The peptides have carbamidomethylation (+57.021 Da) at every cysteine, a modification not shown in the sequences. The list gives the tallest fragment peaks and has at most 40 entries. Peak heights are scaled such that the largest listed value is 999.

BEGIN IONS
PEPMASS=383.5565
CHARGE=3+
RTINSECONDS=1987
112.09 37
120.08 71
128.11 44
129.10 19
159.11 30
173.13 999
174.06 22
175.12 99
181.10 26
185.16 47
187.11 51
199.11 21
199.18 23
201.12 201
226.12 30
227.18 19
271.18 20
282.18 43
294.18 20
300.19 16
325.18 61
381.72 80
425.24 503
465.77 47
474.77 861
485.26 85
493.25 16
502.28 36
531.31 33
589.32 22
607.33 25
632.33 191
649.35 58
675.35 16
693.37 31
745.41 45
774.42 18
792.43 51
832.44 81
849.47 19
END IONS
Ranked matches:
  SLVSIFGNRR (confidence 0.99)
Mods: none
Chemical formula: C50H85N17O14
Monoisotopic mass: 1147.6462 Da
Precursor error: +1.3 ppm
Share of listed intensity explained: 89%
Bonds covered: 7 of 9
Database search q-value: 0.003
Observed mass: 1147.648 Da
Residues the ladder does not order: G7-R9
Identified fragments:
175.12  y1
502.28  y4
649.35  y5
325.18  y5^2
381.72  y6^2
849.47  y7
425.24  y7^2
474.77  y8^2
531.31  y9^2
201.12  b2
300.19  b3
485.26  y4-NH3
632.33  y5-NH3
745.41  y6-NH3
832.44  y7-NH3
465.77  y8-H2O^2
282.18  b3-H2O
173.13  a2
159.11  internal VS-CO
187.11  internal VS
112.09  R-NH3 immonium
120.08  F immonium

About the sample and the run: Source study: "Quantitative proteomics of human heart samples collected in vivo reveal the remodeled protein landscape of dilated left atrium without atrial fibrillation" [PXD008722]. Derived from Homo sapiens. Experimental condition: material: right atrium biopsy; clinical group: mitral valve regurgitation; fraction: 7. The digest was prepared with trypsin. Peptides were fragmented with HCD and the spectra were recorded on Q Exactive.